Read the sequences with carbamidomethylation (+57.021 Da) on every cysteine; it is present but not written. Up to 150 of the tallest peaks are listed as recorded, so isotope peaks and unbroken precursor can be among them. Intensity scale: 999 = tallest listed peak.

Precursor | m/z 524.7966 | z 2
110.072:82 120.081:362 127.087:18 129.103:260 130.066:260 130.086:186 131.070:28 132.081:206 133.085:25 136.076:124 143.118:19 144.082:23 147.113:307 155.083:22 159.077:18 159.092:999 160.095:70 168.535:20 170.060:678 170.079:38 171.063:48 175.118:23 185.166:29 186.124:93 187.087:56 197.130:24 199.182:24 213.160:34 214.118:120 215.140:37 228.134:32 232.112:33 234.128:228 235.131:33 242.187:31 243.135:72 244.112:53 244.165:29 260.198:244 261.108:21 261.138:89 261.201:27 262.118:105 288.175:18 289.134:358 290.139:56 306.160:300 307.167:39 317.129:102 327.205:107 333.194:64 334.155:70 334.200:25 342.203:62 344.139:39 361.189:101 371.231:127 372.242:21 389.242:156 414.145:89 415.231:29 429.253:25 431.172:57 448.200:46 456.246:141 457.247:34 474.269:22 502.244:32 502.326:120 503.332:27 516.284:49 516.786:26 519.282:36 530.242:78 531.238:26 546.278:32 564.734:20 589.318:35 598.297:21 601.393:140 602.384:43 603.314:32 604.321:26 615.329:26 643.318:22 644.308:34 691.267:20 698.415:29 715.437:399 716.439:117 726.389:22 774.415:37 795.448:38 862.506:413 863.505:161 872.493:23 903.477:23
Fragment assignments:
ion	m/z
y1 +K	147.11
y2 +L	260.20
y3 +E	389.24
y4 +I	502.33
y5 +V	601.39
y6 +N	715.44
y7 +F	862.51
b2 +WF	334.16
b3 +N	448.20
y1-18	129.10
y1-17	130.09
y2-18	242.19
y3-18	371.23
y6-17	698.42
b3-17	431.17
b4-17	530.24
a2	306.16
prec-17^2+	516.28
internal VI-28	185.17
internal NV-28	186.12
internal VI	213.16
internal NV	214.12
internal IE-28	215.14
internal IE	243.14
internal FN	262.12
internal NVI	327.21
internal VIE	342.20
internal FNV	361.19
internal NVIE	456.25
immonium F	120.08
immonium W	159.09
immonium W 13C	160.10
y2 13C	261.20
a2 13C	307.17
internal NVIE 13C	457.25
y4 13C	503.33
prec-17^2+ 13C	516.79
y6 13C	716.44
y7 13C	863.51
Proposed peptides:
- WFNVIELK, confident, 99%
PTMs: none; Elemental formula: C52H77N11O12; Monoisotopic mass: 1047.5753 Da; Precursor mass error: +3.2 ppm; Matched intensity: 61%; Backbone bonds with an ion: 7 of 7; Precursor neutral mass: 1047.579 Da

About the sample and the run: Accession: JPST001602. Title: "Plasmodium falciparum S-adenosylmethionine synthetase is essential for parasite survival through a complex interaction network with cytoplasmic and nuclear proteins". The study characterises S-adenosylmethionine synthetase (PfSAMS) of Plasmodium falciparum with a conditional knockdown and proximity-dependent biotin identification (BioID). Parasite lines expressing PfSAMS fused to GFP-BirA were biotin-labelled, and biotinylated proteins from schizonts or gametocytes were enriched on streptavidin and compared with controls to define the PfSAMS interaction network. Sample conditions: organism: Plasmodium falciparum; strain: NF54; extract: streptavidin pull-down of biotinylated proteins; method: nanoLC-MS/MS Orbitrap Exploris 480 DDA positive mode. Protease: trypsin. The method of fragmentation was HCD.